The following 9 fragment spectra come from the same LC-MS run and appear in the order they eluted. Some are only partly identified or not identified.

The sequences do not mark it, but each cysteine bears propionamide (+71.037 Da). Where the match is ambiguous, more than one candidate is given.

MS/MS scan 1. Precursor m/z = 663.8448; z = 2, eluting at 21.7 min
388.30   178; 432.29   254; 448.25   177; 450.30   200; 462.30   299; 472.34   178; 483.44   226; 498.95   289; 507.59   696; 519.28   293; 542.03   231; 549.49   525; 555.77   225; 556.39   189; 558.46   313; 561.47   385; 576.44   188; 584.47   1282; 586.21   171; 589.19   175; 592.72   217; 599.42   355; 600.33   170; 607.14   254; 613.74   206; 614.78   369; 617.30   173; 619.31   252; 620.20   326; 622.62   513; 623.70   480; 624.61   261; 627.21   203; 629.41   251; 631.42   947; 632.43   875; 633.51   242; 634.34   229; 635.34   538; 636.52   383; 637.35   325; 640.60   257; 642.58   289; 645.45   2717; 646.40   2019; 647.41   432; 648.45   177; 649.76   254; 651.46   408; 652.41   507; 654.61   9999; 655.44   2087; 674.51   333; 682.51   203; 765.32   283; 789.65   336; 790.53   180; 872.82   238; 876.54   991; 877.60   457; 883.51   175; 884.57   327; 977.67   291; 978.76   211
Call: GTGPHSDIVISSR at M+1
Estimated confidence: 99%
Calculated mass: 1324.6735 Da; Share of listed intensity explained: 43%; Backbone bonds with an ion: 7 of 12; Observed mass: 1325.675 Da (M+1 peak)
Ion assignments: 654.61 is p-H2O++ | 584.47 is y11++ | 876.54 is y8 | 652.41 is b7 | 877.60 is y8 isotope | 561.47 is y5 | 789.65 is y7 | 674.51 is y6 | 462.30 is y4 | 519.28 is b6-H2O | 977.67 is b10 | 432.29 is b5-H2O | 978.76 is b10 isotope | 450.30 is b5 | 790.53 is y7 isotope

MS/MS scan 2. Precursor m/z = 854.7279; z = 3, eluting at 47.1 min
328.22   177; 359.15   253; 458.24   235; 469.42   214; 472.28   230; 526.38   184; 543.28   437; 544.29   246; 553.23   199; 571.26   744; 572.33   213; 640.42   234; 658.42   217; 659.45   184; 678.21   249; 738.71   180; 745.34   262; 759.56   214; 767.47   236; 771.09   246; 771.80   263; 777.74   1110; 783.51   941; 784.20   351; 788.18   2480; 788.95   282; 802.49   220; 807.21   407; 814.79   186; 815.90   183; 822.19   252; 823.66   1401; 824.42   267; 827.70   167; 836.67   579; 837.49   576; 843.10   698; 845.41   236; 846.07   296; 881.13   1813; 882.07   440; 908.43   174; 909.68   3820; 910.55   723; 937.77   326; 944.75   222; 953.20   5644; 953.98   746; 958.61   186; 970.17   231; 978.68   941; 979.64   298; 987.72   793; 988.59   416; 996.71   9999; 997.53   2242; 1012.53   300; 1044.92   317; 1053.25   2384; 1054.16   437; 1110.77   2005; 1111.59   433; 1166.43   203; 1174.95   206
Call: VDQDLSSGN(+0.98)AGYLTGASHEDLQAGR
Estimated confidence: 80%
Alternatives: anything else (prob. 20%)
Observed mass: 2561.162 Da
Ion assignments: 996.71 is y20++ | 953.20 is y19++ | 909.68 is y18++ | 788.18 is y15++ or y7 | 1053.25 is y21++ | 1110.77 is y22++ | 881.13 is y17++ | 823.66 is y16++ | 783.51 is y23+++ | 571.26 is b5 | 1012.53 is y9 | 745.34 is b7 | 458.24 is b4 | 802.49 is b8 | 658.42 is b6 | 759.56 is y14++ | 572.33 is b5 isotope

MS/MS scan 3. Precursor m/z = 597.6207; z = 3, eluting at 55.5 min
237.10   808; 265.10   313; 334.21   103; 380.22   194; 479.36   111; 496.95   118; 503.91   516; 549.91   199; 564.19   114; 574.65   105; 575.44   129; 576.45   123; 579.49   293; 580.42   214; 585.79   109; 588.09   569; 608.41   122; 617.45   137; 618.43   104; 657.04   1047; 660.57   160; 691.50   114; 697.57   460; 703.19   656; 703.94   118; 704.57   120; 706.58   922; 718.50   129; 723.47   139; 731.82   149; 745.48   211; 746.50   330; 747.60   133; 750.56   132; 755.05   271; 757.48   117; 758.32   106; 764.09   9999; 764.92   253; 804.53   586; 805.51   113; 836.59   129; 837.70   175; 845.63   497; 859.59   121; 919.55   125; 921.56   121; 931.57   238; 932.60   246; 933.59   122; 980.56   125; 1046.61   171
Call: TYDVVDYVLN(+0.98)GEM(+15.99)KK
Estimated confidence: 95%
Calculated mass: 1789.8444 Da; Precursor error: -2.3 ppm; Share of listed intensity explained: 63%; Backbone bonds with an ion: 4 of 14; Observed mass: 1789.840 Da
Ion assignments: 764.09 is y13++ | 657.04 is y11++ | 706.58 is y12++ | 237.10 is a2 | 845.63 is y14++ | 697.57 is y12-H2O++ | 265.10 is b2 | 755.05 is y13-H2O++

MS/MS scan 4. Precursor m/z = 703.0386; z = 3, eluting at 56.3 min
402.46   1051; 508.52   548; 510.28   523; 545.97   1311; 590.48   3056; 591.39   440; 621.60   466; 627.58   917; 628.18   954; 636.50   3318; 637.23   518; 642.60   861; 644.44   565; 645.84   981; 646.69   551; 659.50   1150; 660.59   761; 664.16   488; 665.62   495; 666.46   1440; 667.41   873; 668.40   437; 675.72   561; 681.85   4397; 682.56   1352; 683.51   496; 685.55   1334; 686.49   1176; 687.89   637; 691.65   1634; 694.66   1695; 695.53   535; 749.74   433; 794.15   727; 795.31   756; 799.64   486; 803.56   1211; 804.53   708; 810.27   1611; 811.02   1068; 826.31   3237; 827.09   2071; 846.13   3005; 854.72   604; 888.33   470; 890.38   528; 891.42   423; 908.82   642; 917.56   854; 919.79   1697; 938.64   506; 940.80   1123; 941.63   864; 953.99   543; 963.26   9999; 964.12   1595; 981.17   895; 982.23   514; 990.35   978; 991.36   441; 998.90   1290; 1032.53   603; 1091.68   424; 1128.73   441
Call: LLTKPFM(+15.99)EDVIHGVFSTR at M+1
Estimated confidence: 50%
Alternatives: anything else (prob. 50%)
Observed mass: 2106.094 Da (M+1 peak)
Ion assignments: 826.31 is y14++ | 666.46 is y6 | 682.56 is b6-H2O | 803.56 is y7 | 940.80 is y16++ | 402.46 is y7++ | 627.58 is y16+++ | 804.53 is y7 isotope | 508.52 is y9++ | 510.28 is y4 | 1091.68 is b9

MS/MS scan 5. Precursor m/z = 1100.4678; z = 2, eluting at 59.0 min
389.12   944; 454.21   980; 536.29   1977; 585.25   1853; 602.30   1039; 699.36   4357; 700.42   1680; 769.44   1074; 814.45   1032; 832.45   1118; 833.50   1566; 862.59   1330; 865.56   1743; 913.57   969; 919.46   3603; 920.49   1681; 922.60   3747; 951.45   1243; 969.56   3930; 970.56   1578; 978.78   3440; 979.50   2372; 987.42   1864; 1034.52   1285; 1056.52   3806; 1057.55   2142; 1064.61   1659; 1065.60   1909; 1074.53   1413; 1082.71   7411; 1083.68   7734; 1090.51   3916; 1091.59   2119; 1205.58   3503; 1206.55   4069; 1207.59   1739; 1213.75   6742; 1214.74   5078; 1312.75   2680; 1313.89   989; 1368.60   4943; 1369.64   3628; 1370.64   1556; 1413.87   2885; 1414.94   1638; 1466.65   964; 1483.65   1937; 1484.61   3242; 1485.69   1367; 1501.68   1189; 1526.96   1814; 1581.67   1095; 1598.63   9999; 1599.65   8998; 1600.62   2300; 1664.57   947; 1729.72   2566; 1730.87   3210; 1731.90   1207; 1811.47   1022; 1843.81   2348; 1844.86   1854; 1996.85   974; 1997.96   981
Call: SGVLNMNDYDGN(+0.98)GYYFNAGK
Estimated confidence: 80%
Alternatives: SGVLNMN(+0.98)DYDGNGYYFNAGK (prob. 15%)
Too few site-determining ions to place the modification firmly.
Observed mass: 2198.921 Da
Ion assignments for the leading candidate: 1598.63 is y14 | 1599.65 is y14 isotope | 699.36 is y6 | 1206.55 is y11 | 922.60 is y16++ | 1369.64 is y12 | 919.46 is y8 | 978.78 is y17++ | 1484.61 is y13 | 1730.87 is y15 isotope | 1729.72 is y15 | 1843.81 is y16 | 536.29 is y5 | 1483.65 is b14-H2O | 1844.86 is y16 isotope | 585.25 is b6-NH3 | 865.56 is y15++ | 1207.59 is y11 isotope | 920.49 is y8 isotope | 700.42 is y6 isotope | 1370.64 is y12 isotope | 1074.53 is y10-NH3 | 1485.69 is y13 isotope | 862.59 is y7 | 1034.52 is y9 | 1501.68 is b14 | 1581.67 is y14-NH3 | 602.30 is b6 | 814.45 is b8-NH3 | 1997.96 is b18 isotope | 454.21 is b5-NH3 | 1996.85 is b18 | 913.57 is y16-H2O++ | 1466.65 is y13-H2O | 1664.57 is b15 | 389.12 is y4

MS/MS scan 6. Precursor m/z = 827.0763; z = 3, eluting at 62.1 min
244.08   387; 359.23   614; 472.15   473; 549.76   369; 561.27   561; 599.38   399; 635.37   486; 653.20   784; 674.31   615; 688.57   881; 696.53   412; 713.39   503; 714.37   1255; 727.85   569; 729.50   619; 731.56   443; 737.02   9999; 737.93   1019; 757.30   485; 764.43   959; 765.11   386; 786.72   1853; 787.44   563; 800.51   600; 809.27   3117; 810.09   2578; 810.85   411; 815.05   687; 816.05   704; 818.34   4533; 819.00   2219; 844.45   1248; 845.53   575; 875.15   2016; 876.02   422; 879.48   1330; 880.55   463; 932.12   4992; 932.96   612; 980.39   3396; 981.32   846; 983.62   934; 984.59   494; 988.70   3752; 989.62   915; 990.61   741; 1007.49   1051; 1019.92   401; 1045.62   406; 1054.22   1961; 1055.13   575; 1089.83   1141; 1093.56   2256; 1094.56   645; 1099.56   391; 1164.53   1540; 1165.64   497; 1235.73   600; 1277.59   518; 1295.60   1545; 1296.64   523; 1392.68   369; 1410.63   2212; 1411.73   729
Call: TSLAMLNIYPYNN(+0.98)GHIM(+15.99)VAPSR
Estimated confidence: 90%
Calculated mass: 2478.2036 Da; Precursor error: +1.4 ppm; Share of listed intensity explained: 49%; Backbone bonds with an ion: 12 of 21; Observed mass: 2478.207 Da
Ion assignments: 737.02 is y13++ | 932.12 is y16++ | 818.34 is y14++ | 988.70 is y17++ | 875.15 is y15++ | 1054.22 is y18++ | 714.37 is b7-NH3 | 844.45 is b8 | 1089.83 is y19++ | 1007.49 is b9 | 764.43 is y20+++ | 983.62 is y9 | 688.57 is y12++ | 359.23 is y3 | 845.53 is b8 isotope | 727.85 is y13-H2O++ | 713.39 is b7-H2O | 984.59 is y9 isotope | 731.56 is b7 | 599.38 is b6-H2O | 244.08 is y2-H2O | 549.76 is y10++

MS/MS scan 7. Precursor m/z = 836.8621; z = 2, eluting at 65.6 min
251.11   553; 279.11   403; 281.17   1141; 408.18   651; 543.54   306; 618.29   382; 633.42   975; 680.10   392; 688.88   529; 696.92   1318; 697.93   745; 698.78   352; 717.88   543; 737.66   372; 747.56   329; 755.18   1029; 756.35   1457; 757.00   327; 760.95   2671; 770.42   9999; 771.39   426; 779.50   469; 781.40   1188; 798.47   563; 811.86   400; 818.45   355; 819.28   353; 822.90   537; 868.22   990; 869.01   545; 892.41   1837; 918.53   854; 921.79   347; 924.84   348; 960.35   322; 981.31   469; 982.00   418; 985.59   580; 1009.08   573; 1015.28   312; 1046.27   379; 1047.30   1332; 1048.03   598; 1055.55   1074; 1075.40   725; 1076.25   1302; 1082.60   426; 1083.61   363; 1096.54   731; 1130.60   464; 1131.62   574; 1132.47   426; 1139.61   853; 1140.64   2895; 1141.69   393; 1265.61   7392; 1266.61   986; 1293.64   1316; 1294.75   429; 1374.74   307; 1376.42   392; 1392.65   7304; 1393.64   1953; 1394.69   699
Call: DYEPLYHPDYVFD
Estimated confidence: 99%
Calculated mass: 1671.7093 Da; Precursor error: +0.2 ppm; Share of listed intensity explained: 60%; Backbone bonds with an ion: 9 of 12; Observed mass: 1671.710 Da
Ion assignments: 770.42 is b12++ or y12-H2O++ | 1265.61 is y10 | 1392.65 is b11 | 1393.64 is b11 isotope | 892.41 is y7 | 696.92 is b11++ | 1293.64 is b10 | 781.40 is b6 | 281.17 is y2 | 1055.55 is y8 | 755.18 is y6 | 1266.61 is y10 isotope | 633.42 is y10++ | 918.53 is b7 | 408.18 is b3 | 251.11 is a2 | 779.50 is y12++ | 1130.60 is b9 | 1294.75 is b10 isotope | 279.11 is b2 | 618.29 is b5 | 1374.74 is b11-H2O

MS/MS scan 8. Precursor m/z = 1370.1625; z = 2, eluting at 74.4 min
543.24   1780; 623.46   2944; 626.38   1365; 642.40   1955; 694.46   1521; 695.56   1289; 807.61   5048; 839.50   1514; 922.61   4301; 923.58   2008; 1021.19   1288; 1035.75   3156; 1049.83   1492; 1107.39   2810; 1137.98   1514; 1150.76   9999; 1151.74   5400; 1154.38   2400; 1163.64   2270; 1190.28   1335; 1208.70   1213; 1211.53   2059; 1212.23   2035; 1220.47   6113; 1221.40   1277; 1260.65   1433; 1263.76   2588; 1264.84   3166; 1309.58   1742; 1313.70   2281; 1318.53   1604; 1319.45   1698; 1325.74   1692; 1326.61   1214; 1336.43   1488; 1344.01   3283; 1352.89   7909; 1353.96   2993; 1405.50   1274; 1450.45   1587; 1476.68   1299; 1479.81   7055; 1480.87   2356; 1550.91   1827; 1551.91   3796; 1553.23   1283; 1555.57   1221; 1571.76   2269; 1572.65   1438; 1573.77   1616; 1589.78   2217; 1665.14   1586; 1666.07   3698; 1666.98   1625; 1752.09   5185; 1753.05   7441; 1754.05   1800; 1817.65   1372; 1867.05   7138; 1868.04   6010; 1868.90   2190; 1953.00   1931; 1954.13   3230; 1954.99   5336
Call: NWNQVGSSN(+0.98)SNATDIDLDLAYVTLK
Estimated confidence: 50%
Alternatives: NWNQVGSSNSN(+0.98)ATDIDLDLAYVTLK (prob. 40%)
Too few site-determining ions to place the modification firmly.
Observed mass: 2738.310 Da
Ion assignments for the leading candidate: 1150.76 is y10 | 1867.05 is y17 | 1479.81 is y13 | 1220.47 is y23++ | 1868.04 is y17 isotope | 1151.74 is y10 isotope | 1752.09 is y16 | 807.61 is y7 | 922.61 is y8 | 1954.13 is y18 | 1035.75 is y9 | 623.46 is y5 | 1263.76 is y11 | 1480.87 is y13 isotope | 1571.76 is b15-H2O | 1589.78 is b15 | 923.58 is y8 isotope | 642.40 is b5 | 1550.91 is y14 | 543.24 is b4 | 694.46 is y6 | 1049.83 is y20++ | 1572.65 is b15-H2O isotope | 1260.65 is b12 | 1476.68 is b14 | 1021.19 is y19++

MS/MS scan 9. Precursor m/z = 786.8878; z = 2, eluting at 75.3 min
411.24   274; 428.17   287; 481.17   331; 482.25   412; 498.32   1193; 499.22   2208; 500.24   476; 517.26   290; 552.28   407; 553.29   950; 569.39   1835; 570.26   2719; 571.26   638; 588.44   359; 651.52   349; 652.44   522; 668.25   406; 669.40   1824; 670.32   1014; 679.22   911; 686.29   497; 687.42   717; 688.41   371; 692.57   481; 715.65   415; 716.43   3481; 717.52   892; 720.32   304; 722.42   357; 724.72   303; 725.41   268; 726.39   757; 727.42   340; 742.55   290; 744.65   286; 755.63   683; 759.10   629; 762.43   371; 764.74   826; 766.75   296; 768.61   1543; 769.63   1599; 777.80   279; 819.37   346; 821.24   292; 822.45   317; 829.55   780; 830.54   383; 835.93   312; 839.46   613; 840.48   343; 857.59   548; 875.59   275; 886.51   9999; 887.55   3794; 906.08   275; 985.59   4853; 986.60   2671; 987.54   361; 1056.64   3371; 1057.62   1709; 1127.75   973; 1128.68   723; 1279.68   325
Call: ESN(+0.98)NAAVGIFAGFFK
Estimated confidence: 60%
Alternatives: ESNN(+0.98)AAVGIFAGFFK (prob. 35%)
Too few site-determining ions to place the modification firmly.
Observed mass: 1571.761 Da
Ion assignments for the leading candidate: 886.51 is y8 | 985.59 is y9 | 887.55 is y8 isotope | 716.43 is y6 | 1056.64 is y10 | 570.26 is b6-H2O | 986.60 is y9 isotope | 499.22 is b5-H2O | 569.39 is y5 | 669.40 is b7-H2O | 1057.62 is y10 isotope | 498.32 is y4 | 1127.75 is y11 | 679.22 is y13++ | 717.52 is y6 isotope | 829.55 is y7 | 726.39 is b8-H2O | 1128.68 is y11 isotope | 687.42 is b7 | 839.46 is b9-H2O | 857.59 is b9 | 552.28 is y5-NH3 | 830.54 is y7 isotope | 688.41 is b7 isotope | 722.42 is y14++ | 1279.68 is b13 | 517.26 is b5 | 428.17 is b4-H2O

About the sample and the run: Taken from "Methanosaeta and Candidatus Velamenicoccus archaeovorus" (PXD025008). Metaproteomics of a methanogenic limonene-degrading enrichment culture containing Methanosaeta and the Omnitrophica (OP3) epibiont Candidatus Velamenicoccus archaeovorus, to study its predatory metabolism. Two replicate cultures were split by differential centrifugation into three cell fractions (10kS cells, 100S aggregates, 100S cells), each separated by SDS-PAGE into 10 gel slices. Protein digestion was performed with trypsin. Spectra were recorded on LTQ Orbitrap Velos using CID fragmentation. The fragment scans are low resolution (about ±0.5 m/z).